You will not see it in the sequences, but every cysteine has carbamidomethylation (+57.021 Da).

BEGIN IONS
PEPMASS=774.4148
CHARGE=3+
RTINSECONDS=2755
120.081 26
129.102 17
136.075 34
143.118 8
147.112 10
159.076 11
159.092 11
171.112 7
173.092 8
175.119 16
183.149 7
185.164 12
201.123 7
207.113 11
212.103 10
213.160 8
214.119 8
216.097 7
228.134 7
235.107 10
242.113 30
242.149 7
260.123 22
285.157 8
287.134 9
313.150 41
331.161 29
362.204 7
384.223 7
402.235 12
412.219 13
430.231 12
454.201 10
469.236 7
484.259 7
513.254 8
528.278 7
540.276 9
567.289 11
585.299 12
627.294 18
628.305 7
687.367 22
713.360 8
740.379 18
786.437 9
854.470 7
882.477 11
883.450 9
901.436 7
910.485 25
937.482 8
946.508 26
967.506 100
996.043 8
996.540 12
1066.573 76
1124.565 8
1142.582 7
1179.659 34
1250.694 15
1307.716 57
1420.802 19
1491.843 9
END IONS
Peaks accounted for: {"y1": 175.119, "y4": 513.254, "y5": 627.294, "y6": 740.379, "y8": 910.485, "y9": 967.506, "y9++": 484.259, "y10": 1066.573, "y11": 1179.659, "y12": 1250.694, "y13": 1307.716, "y14": 1420.802, "y15": 1491.843, "y19++": 882.477, "y21++": 946.508, "y22++": 996.043, "b2": 159.076, "b3": 260.123, "b4": 331.161, "b5": 430.231, "b12": 901.436, "b15": 1142.582, "b3-H2O": 242.113, "b4-H2O": 313.150, "b5-H2O": 412.219, "b6-H2O": 469.236, "b7-H2O": 540.276, "b15-H2O": 1124.565, "a5": 402.235, "internal AV-CO": 143.118, "internal AV": 171.112, "internal TA": 173.092, "internal LV-CO": 185.164, "internal LV": 213.160, "internal VGG": 214.119, "internal AGS": 216.097, "internal LN": 228.134, "internal ALG": 242.149, "internal VGAG": 285.157, "internal SGAA": 287.134, "y22++ isotope": 996.540}
Rank 1: TGTAVGAGSGAALGALVGGLLNNSHR, probability 50%; or TGTAVGAGSGAALGAIVGGLLNNSHR, probability 50%
The I/L forms fit the peaks equally well.

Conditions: Enzyme: trypsin. Mass spectrometer Q Exactive HF, fragmentation HCD.